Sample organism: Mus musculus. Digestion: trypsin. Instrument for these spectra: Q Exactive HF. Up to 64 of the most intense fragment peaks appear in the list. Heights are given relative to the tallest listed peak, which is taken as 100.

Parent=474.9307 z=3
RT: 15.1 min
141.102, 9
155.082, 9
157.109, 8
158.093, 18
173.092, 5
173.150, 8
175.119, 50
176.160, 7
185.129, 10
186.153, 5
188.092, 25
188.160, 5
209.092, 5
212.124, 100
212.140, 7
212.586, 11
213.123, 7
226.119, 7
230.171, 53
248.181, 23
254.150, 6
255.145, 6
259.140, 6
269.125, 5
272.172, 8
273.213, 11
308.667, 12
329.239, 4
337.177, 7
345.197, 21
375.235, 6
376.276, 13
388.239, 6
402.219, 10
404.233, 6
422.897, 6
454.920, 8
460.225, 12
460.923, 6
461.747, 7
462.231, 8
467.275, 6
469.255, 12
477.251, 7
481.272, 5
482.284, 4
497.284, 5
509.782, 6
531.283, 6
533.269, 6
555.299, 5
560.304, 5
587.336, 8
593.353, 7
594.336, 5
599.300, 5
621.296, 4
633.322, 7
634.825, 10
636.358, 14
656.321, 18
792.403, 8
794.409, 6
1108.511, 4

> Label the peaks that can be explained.
m/z 175.119: y1
m/z 272.172: y2
m/z 404.233: y7++
m/z 482.284: y8++
m/z 345.197: b1
m/z 460.225: b2
m/z 308.667: b3++
m/z 337.177: b4++
m/z 157.109: y1-H2O
m/z 158.093: y1-NH3
m/z 255.145: y2-NH3
m/z 636.358: y5-NH3
m/z 531.283: y9-NH3++
m/z 599.300: b3-NH3
m/z 656.321: b4-NH3
m/z 469.255: prec-NH3+++
m/z 230.171: tag ion

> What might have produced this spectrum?
[TMT6plex]-DDRGPPQRPR
Confidence: 0.99
Alternative assignments: none

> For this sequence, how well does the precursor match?
m/z calculated: 474.9303. Resulting error: +0.9 ppm.

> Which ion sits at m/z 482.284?
At m/z 482.284: y8++, corresponding to the last 8 residues (RGPPQRPR), charge 2+.